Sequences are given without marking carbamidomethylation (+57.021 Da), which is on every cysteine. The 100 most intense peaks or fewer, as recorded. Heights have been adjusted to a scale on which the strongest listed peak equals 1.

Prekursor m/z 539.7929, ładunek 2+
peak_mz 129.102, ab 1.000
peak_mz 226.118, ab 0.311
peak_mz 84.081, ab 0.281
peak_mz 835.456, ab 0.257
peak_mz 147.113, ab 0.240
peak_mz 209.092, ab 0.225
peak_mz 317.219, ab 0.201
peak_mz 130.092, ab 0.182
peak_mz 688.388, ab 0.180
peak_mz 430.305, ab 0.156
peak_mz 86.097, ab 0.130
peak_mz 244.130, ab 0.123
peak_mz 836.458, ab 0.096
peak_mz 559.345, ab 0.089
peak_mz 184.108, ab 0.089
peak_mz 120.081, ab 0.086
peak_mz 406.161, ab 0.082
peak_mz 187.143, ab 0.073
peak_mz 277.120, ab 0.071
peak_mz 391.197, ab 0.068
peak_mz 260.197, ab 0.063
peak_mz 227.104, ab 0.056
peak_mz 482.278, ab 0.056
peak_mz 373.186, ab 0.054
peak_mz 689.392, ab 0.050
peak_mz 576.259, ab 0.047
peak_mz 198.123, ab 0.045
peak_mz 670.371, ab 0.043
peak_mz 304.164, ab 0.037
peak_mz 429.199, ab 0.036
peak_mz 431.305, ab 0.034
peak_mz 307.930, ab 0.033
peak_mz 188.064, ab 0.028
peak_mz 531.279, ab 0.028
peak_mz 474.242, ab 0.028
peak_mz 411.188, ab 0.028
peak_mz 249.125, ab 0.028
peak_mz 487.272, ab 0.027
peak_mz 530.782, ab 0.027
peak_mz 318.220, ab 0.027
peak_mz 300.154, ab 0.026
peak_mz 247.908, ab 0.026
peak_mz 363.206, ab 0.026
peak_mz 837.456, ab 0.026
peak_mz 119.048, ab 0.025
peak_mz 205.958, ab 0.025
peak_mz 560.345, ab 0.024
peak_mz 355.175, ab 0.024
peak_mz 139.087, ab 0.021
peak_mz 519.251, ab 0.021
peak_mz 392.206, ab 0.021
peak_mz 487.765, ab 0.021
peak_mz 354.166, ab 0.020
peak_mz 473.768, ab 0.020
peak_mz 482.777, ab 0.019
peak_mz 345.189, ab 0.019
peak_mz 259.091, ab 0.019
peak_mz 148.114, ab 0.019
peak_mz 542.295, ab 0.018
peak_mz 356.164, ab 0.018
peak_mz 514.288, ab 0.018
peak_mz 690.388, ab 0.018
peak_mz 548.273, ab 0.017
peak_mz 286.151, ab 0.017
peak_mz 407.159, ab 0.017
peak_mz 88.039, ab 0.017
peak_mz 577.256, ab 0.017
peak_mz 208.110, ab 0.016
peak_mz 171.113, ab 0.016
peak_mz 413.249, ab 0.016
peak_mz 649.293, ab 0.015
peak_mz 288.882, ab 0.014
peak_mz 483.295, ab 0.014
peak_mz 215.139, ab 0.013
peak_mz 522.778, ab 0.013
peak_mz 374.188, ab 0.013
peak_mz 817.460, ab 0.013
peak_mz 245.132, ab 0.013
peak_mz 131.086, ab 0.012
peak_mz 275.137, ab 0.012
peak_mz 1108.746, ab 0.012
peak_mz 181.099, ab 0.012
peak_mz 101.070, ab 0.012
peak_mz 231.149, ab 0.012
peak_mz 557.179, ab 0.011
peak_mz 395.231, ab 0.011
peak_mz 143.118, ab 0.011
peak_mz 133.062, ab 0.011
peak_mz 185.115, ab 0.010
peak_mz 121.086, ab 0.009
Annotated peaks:
- 147.11: y1 +K
- 260.20: y2 +L
- 317.22: y3 +G
- 430.31: y4 +L
- 559.35: y5 +E
- 688.39: y6 +E
- 835.46: y7 +F
- 482.28: y8 2+ +K
- 244.13: b2 +DK
- 391.20: b3 +F
- 129.10: y1-H2O
- 670.37: y6-H2O
- 473.77: y8-NH3 2+
- 226.12: b2-H2O
- 227.10: b2-NH3
- 373.19: b3-H2O
- 88.04: a1
- 363.21: a3
- 530.78: precursor-H2O 2+
- 531.28: precursor-NH3 2+
- 143.12: internal LG-CO
- 171.11: internal LG
- 249.13: internal FE-CO
- 259.09: internal EE
- 277.12: internal FE
- 300.15: internal ELG
- 406.16: internal FEE
- 429.20: internal EELG
- 84.08: immonium K-NH3
- 86.10: immonium L/I
- 120.08: immonium F
- 121.09: immonium F isotope
- 148.11: y1 isotope
- 245.13: b2 isotope
- 318.22: y3 isotope
- 374.19: b3-H2O isotope
- 431.31: y4 isotope
- 482.78: y8 2+ isotope
- 560.35: y5 isotope
- 689.39: y6 isotope
- 836.46: y7 isotope
- 837.46: y7 2nd isotope
Peptide: DKFEELGLK (0.99)
Error: +0.6 ppm | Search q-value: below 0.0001

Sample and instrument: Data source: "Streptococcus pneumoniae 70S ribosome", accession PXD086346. Sample species: Streptococcus pneumoniae TIGR4. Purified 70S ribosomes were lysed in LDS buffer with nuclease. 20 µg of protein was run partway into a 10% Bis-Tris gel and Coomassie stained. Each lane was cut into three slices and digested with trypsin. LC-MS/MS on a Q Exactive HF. Experimental condition: strain: TIGR4; material: purified 70S ribosome; genotype: wild type; extract: in-gel trypsin digest, three gel slices. Digested with trypsin. The mass spectrometer was Q Exactive HF.